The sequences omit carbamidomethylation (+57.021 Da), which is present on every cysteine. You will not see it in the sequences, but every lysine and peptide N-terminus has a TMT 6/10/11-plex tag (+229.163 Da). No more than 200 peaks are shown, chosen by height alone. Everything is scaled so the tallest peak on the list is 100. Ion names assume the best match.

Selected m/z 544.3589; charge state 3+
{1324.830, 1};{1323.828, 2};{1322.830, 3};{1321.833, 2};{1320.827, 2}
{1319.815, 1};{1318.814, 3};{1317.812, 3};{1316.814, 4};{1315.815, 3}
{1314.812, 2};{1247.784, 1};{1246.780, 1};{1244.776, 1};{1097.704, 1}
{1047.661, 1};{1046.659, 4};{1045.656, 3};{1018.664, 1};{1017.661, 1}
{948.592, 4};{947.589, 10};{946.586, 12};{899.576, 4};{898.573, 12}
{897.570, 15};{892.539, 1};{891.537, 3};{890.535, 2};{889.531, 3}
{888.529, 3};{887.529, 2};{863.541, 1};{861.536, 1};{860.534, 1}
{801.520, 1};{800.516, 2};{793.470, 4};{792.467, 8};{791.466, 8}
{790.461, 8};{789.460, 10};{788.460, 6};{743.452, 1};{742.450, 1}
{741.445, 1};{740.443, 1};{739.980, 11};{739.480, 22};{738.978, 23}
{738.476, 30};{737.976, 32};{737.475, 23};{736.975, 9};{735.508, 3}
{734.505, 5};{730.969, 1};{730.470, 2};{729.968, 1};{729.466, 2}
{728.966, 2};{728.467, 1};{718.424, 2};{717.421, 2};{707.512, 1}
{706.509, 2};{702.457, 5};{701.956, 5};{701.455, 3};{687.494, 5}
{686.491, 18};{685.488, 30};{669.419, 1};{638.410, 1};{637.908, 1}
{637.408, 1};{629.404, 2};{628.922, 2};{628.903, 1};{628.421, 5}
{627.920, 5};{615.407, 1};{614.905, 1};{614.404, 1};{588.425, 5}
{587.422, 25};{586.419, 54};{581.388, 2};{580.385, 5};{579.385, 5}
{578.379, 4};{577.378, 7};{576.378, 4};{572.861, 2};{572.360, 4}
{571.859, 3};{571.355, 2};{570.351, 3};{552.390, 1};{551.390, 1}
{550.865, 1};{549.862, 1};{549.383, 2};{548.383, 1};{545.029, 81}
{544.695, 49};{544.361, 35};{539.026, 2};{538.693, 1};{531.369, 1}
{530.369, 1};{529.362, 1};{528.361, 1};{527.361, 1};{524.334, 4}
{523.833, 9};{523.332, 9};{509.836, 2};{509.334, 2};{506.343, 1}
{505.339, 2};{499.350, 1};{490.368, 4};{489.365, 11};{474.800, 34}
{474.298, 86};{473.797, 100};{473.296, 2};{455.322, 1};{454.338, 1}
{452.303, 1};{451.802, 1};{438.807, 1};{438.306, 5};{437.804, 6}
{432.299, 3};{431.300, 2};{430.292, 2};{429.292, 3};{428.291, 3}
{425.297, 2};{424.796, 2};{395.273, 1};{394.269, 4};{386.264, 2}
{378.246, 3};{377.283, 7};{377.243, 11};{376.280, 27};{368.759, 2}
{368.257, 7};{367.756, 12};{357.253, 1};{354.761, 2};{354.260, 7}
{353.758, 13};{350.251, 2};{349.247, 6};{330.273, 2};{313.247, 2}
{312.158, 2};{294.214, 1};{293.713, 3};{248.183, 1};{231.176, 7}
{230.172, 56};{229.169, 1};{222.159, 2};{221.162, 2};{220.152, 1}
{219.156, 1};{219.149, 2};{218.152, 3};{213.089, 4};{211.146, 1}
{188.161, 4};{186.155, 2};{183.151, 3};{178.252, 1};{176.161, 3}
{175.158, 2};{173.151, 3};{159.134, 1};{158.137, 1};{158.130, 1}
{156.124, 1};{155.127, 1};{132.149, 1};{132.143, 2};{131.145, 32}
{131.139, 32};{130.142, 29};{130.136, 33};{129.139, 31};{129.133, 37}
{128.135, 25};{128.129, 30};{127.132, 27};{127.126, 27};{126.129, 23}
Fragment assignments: 376.280 y1, 489.365 y2, 586.419 y3, 293.713 y3++, 685.488 y4, 946.586 b4, 473.797 b4++, 1045.656 b5, 523.332 b5++, 571.859 b6++, 701.455 b2-NH3, 1017.661 a5, 544.361 parent+++, 183.151 internal PL-CO, 211.146 internal PL, 230.172 tag ion, 126.129 reporter ion, 127.126 reporter ion, 127.132 reporter ion, 128.129 reporter ion, 128.135 reporter ion, 129.133 reporter ion, 129.139 reporter ion, 130.136 reporter ion, 130.142 reporter ion, 131.139 reporter ion, 131.145 reporter ion, 132.143 reporter ion isotope, 132.149 reporter ion isotope, 231.176 tag ion isotope, 294.214 y3++ isotope, 377.283 y1 isotope, 474.298 b4++ isotope, 474.800 b4++ 2nd isotope, 490.368 y2 isotope, 523.833 b5++ isotope, 524.334 b5++ 2nd isotope, 544.695 parent+++ isotope, 545.029 parent+++ 2nd isotope, 572.360 b6++ isotope, 572.861 b6++ 2nd isotope, 587.422 y3 isotope, 588.425 y3 2nd isotope, 686.491 y4 isotope, 687.494 y4 2nd isotope, 947.589 b4 isotope, 948.592 b4 2nd isotope, 1018.664 a5 isotope, 1046.659 b5 isotope, 1047.661 b5 2nd isotope
Possible identities:
1. KMEVVPLK | 0.75
Observed mass: 1630.055 Da

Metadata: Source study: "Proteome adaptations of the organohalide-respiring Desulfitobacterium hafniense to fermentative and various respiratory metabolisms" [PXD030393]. Source organism: Desulfitobacterium hafniense DCB-2. The proteins underwent trypsin digestion. Tandem mass spectra were obtained on Orbitrap Fusion Lumos by means of HCD fragmentation.